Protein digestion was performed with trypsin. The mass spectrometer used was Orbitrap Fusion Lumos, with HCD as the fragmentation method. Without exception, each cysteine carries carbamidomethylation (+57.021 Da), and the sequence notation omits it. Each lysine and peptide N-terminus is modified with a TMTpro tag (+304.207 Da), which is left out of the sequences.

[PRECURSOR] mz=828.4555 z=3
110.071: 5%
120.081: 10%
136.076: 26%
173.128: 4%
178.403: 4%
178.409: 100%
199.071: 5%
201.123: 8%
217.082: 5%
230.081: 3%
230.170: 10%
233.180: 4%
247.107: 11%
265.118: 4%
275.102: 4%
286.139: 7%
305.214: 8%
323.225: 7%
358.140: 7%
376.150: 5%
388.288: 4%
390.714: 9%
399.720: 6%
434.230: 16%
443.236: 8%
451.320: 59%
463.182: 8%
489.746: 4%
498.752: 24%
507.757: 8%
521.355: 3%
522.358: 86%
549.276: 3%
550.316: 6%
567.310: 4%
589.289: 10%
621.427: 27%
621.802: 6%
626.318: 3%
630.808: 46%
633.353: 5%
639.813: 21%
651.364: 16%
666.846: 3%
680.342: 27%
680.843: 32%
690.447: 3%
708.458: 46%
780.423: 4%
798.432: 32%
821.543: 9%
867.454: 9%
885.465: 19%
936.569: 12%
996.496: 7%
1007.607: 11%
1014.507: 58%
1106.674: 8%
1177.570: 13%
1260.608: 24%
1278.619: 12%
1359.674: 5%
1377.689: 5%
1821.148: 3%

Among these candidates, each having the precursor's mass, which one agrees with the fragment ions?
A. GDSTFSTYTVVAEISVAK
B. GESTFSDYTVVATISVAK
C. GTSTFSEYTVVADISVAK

C, sequence GTSTFSEYTVVADISVAK.

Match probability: 99%
Peak identities: y1 at 451.32, y2 at 522.36, y3 at 621.43, y4 at 708.46, y5 at 821.54, y6 at 936.57, y7 at 1007.61, y8 at 1106.67, b3 at 550.32, b4 at 651.36, b5 at 798.43, b6 at 885.47, b7 at 1014.51, b8 at 1177.57, b9 at 1278.62, b10 at 1377.69, y4-H2O at 690.45, b4-H2O at 633.35, b5-H2O at 780.42, b6-H2O at 867.45, b7-H2O at 996.50, b9-H2O at 1260.61, b10-H2O at 1359.67, internal TV-CO at 173.13, internal SE-H2O at 199.07, internal TV at 201.12, internal SE at 217.08, internal YT-H2O at 247.11, internal YT at 265.12, internal VAD at 286.14, Imm-F at 120.08, Imm-Y at 136.08, cleaved tag at 305.21